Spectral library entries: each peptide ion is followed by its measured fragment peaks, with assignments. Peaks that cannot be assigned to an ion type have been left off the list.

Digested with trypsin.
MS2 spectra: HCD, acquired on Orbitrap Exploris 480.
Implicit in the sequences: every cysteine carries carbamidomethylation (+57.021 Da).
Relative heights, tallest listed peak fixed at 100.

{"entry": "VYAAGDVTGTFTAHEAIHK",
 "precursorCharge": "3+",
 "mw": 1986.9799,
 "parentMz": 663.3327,
 "data": [[120.081,5,"immonium F"],[129.102,9,"y1-H2O"],[130.086,5,"y1-NH3"],[136.076,100,"immonium Y"],[143.082,8,"int. AA"],[147.113,9,"y1"],[207.113,9,"int. YA-CO"],[235.109,7,"int. YA"],[235.144,72,"a2"],[244.093,12,"int. AGD"],[263.139,40,"b2"],[266.161,6,"y2-H2O"],[284.171,14,"y2"],[315.129,14,"int. AAGD"],[334.176,17,"b3"],[468.292,5,"y4"],[597.336,6,"y5"],[606.310,6,"y11++"],[656.835,12,"y12++"],[706.369,5,"y13++"],[734.394,9,"y6"],[792.394,7,"y15++"],[805.430,8,"y7"],[827.912,7,"y16++"],[863.431,9,"y17++"],[906.479,11,"y8"],[1053.547,11,"y9"],[1154.592,6,"y10"],[1211.617,19,"y11"],[1312.662,17,"y12"]]}
ID confidence: firm, 99%